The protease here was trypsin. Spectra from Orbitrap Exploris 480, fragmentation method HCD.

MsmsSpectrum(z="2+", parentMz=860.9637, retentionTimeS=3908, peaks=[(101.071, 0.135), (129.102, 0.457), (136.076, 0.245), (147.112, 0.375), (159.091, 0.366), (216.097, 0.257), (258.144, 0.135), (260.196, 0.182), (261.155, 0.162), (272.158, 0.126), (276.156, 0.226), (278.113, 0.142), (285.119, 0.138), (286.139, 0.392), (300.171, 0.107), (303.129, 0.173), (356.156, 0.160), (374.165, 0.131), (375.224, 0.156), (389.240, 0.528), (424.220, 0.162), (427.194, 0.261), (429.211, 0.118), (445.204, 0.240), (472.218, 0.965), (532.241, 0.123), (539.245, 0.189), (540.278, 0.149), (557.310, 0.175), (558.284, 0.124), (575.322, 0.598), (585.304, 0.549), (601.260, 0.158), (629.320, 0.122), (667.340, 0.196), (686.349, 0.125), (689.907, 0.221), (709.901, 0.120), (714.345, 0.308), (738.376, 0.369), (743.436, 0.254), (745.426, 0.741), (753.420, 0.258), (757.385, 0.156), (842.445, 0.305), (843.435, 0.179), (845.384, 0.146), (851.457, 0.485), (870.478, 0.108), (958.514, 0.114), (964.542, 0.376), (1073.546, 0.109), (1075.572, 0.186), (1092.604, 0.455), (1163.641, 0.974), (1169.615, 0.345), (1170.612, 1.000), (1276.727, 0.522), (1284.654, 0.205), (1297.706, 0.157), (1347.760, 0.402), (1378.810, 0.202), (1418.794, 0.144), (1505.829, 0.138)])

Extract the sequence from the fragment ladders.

Charge 2+ and m/z 860.9637 put the neutral mass of the precursor at 1719.913 Da.

y series, read from the C-terminus, starting from water plus a proton (19.018):
y1 147.112: +128.094 = K
y2 261.155: +114.043 = N
y3 424.220: +163.065 = Y
y4 539.245: +115.025 = D
y5 667.340: +128.095 = K
y6 738.376: +71.036 = A
y7 851.457: +113.081 = L/I
y8 964.542: +113.085 = L/I
y9 1092.604: +128.062 = Q
y10 1163.641: +71.037 = A
y11 1276.727: +113.086 = L/I
y12 1347.760: +71.033 = A
y13 1418.794: +71.034 = A
y14 1505.829: +87.035 = S
Subtracting the last y ion from MH+: 215.09 = tentatively N + T, or Q + S, order unknown

b series, N-terminal residue first, counted from a proton (1.007):
b2 216.097: +215.090 = tentatively N + T, or Q + S, order unknown
b3 303.129: +87.032 = S
b4 374.165: +71.036 = A
b5 445.204: +71.039 = A
b6 558.284: +113.080 = L/I
b7 629.320: +71.036 = A
b8 757.385: +128.065 = Q
b 1297.706: +540.321 = an unread stretch
Delta (MH+ - H2O - last b): 405.20 = an unread stretch

What the steps support is <215.090>SAALAQLLAKDYNK; they leave the rest open. Read L as L or I.

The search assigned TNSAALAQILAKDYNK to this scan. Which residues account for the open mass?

TN weighs 215.091, for the gap of 215.090.
Peptide mass: 1719.916 Da (calculated).

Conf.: 0.99
Peaks accounted for:
* 147.112 = y1
* 261.155 = y2
* 424.220 = y3
* 539.245 = y4
* 667.340 = y5
* 738.376 = y6
* 851.457 = y7
* 964.542 = y8
* 1092.604 = y9
* 1163.641 = y10
* 1276.727 = y11
* 1347.760 = y12
* 1418.794 = y13
* 709.901 = y13²⁺
* 1505.829 = y14
* 753.420 = y14²⁺
* 216.097 = b2
* 303.129 = b3
* 374.165 = b4
* 445.204 = b5
* 558.284 = b6
* 629.320 = b7
* 757.385 = b8
* 1297.706 = b13
* 129.102 = y1-H2O
* 1075.572 = y9-NH3
* 285.119 = b3-H2O
* 356.156 = b4-H2O
* 427.194 = b5-H2O
* 540.278 = b6-H2O
* 278.113 = int YN
* 101.071 = imm(Q)
* 136.076 = imm(Y)
Another precursor seems to contribute: IGTYNPNTNPATVDLK/2 at m/z 859.45, with y2 260.196, b3 272.158, y3 375.224, y9 958.514, y11 1169.615